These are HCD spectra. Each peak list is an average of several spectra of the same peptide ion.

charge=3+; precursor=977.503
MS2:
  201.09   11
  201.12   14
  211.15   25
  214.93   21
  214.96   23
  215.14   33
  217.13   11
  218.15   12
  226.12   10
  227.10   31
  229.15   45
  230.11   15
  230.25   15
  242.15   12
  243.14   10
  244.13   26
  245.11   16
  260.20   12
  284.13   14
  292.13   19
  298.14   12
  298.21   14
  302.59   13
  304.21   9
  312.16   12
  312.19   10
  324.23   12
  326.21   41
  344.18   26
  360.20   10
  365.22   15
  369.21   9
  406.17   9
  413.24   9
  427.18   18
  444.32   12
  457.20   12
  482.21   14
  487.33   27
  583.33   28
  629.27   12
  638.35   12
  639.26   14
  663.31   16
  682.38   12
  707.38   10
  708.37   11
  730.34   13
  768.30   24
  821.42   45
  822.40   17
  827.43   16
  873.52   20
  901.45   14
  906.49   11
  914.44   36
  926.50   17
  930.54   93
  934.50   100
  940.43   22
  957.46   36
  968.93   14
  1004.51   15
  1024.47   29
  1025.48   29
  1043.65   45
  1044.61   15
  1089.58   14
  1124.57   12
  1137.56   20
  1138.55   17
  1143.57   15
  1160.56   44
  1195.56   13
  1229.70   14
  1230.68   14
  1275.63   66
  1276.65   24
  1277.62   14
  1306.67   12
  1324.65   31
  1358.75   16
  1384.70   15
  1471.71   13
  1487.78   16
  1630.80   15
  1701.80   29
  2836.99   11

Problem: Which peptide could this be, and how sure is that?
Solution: IN[Deamidated]ILDHNIPEDPAEEWLGSWINLLK - 0.95

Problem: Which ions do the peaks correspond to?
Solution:
m/z 201.12: a2+
m/z 260.20: y2+
m/z 284.13: internal DPA
m/z 298.14: internal PAE
m/z 427.18: internal PAEE
m/z 487.33: y4+
m/z 639.26: internal PEDPAE
m/z 707.38: b6+
m/z 821.42: b7+
m/z 873.52: y7+
m/z 930.54: y8+
m/z 934.50: b8+
m/z 1043.65: y9+
m/z 1143.57: b10-NH3+
m/z 1229.70: y10+
m/z 1275.63: b11+
m/z 1276.65: b11+ M+1
m/z 1358.75: y11+
m/z 1487.78: y12+
m/z 1701.80: b15+